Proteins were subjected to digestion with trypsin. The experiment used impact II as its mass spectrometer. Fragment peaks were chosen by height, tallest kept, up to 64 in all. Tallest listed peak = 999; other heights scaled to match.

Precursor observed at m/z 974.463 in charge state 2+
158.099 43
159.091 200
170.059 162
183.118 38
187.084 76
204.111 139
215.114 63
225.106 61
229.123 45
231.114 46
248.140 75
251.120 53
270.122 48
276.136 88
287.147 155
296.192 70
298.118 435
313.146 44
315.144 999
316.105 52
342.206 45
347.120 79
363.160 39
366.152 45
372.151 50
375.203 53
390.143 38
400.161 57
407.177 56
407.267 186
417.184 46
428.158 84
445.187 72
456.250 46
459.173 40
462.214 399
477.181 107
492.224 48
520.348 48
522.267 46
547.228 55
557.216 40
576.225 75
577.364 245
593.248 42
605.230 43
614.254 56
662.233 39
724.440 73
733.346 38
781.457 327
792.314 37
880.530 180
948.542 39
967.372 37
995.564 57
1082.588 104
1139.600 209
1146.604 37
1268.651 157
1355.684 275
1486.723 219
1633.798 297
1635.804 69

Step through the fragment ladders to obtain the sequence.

The neutral mass calculated from the precursor m/z 974.463 and charge 2+ is 1946.911 Da.

The y ions, taken from the C-terminus, build up from water plus a proton (19.018):
y? 407.267: +388.249 = an unassigned stretch
y? 520.348: +113.081 = L/I
y? 577.364: +57.016 = G
y? 724.440: +147.076 = F
y? 781.457: +57.017 = G
y? 880.530: +99.073 = V
y? 995.564: +115.034 = D
y? 1082.588: +87.024 = S
y? 1139.600: +57.012 = G
y? 1268.651: +129.051 = E
y? 1355.684: +87.033 = S
y? 1486.723: +131.039 = M
y? 1633.798: +147.075 = F
The last y ion falls 314.12 short of MH+, which corresponds to possibly Q + W

The b-ion series, read from the N-terminus, with a start of 1.007 (one proton):
b2 315.144: +314.137 = possibly Q + W
b3 462.214: +147.070 = F
b4 593.248: +131.034 = M

That gives <314.137>FMSEGSDVGFGL<388.249>; these steps do not settle the rest. Any L could be I.

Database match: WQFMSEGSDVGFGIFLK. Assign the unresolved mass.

314.137 = WQ (calculated 314.138)
388.249 = FLK (calculated 388.247)
Whole peptide: calculated 1946.924 Da, measured 1946.911.

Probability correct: 99%
Peak identities: {"b2": 315.144, "b2-NH3": 298.118, "b3": 462.214, "y7": 781.457, "y15": 1633.798, "y13": 1355.684, "y5": 577.364, "y14": 1486.723, "y11": 1139.600, "Imm-W": 159.091, "y3": 407.267, "y8": 880.530, "y12": 1268.651, "a2": 287.147, "y10": 1082.588, "int(QF)": 276.136, "int(QF-CO)": 248.140, "b4-NH3": 576.225, "y6": 724.440, "b3-NH3": 445.187, "y9": 995.564, "int(QFM)": 407.177, "int(GFGI)": 375.203, "y4": 520.348, "b4": 593.248, "b6-NH3": 792.314}